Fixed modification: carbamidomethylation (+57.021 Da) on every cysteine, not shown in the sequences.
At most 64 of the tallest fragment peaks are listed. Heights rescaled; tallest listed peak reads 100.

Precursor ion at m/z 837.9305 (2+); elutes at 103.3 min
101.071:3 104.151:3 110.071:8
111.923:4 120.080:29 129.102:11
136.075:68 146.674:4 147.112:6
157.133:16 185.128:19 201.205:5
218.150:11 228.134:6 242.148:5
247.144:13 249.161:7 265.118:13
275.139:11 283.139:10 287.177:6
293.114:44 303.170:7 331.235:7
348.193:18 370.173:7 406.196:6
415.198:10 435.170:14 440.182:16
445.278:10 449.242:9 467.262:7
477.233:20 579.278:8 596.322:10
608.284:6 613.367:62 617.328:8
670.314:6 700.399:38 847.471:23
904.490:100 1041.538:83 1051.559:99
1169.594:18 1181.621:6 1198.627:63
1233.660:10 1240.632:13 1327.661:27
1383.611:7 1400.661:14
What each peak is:
| m/z | ion |
|---|---|
| 120.080 | imm. F |
| 129.102 | y1-H2O |
| 136.075 | imm. Y |
| 147.112 | y1 |
| 157.133 | a2 |
| 185.128 | b2 |
| 218.150 | y2 |
| 228.134 | int. NI |
| 265.118 | int. YE-CO |
| 283.139 | int. PAN |
| 293.114 | int. YE |
| 331.235 | y3 |
| 348.193 | b3 |
| 370.173 | int. SPAN |
| 406.196 | int. LYE |
| 440.182 | int. YEF |
| 445.278 | y4 |
| 449.242 | a4 |
| 467.262 | int. PANIA |
| 477.233 | b4 |
| 613.367 | y6 |
| 700.399 | y7 |
| 847.471 | y8 |
| 904.490 | y9 |
| 1051.559 | y10 |
| 1198.627 | y11 |
| 1327.661 | y12 |
Possible identities:
#1 ALYEFFGFSPANIAK (confident)
Elemental formula: C82H115N17O21
Error: +0.7 ppm
Explained intensity: 72%
Protein match: Transketolase (TGME49_318310, S8F9G6)
Location: 676-690
Order taken from the database: A1-L2, P10-A11

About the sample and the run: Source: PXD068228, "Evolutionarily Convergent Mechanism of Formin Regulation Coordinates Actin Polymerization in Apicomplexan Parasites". This sample is of Toxoplasma gondii ME49 origin. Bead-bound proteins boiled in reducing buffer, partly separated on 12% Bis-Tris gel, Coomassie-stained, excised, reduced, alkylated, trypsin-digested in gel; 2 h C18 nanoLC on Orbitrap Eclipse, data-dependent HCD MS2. Experimental condition: strain: ME49; extract: in-gel tryptic digest. The digest was prepared with trypsin. Source instrument: Orbitrap Eclipse.